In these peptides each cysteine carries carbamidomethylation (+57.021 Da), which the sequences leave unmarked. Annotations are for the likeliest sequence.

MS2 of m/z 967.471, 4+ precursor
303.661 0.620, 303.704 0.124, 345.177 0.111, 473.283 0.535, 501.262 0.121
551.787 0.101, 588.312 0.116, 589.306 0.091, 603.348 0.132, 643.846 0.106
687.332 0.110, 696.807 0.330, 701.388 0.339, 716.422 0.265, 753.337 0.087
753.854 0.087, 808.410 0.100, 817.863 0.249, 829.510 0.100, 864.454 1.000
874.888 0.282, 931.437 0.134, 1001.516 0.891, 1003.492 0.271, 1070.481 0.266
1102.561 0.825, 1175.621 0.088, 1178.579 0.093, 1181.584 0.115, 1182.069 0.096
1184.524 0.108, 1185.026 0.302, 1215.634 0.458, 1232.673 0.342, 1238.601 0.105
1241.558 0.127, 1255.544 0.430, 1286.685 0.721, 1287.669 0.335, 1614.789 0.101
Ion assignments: 473.283 -> y4, 588.312 -> y5, 701.388 -> y6, 864.454 -> y7, 1001.516 -> y8, 501.262 -> y8(2+), 1102.561 -> y9, 551.787 -> y9(2+), 1215.634 -> y10, 1286.685 -> y11, 643.846 -> y11(2+), 1003.492 -> y17(2+), 1181.584 -> y20(2+), 687.332 -> b7, 1255.544 -> b11, 696.807 -> b12(2+), 753.337 -> b13(2+), 817.863 -> b14(2+), 874.888 -> b15(2+), 931.437 -> b16(2+), 1070.481 -> b18(2+), 1184.524 -> b20(2+), 1241.558 -> b21(2+)
Candidates, best first:
* DSGIDKAEEYFHLENLYDIDNVALTHYIDNALR (prob. 99%)
Mods: none | Elemental formula: C172H256N44O58 | Bonds covered: 18 of 32 | Protein match: Protein translocase subunit SecA (secA, Q8DSF0) | Location: 263-295 | Neutral mass: 3865.855 Da

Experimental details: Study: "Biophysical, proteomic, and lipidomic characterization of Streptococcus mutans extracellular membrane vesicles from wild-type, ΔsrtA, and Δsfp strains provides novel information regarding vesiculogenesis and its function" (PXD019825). The sample derives from Streptococcus mutans serotype C. Recorded for this sample: material: cytoplasmic membrane; medium: Terleckyj defined medium; genotype: wild type. The peptides come from proteins digested with trypsin. Spectra from Q Exactive HF.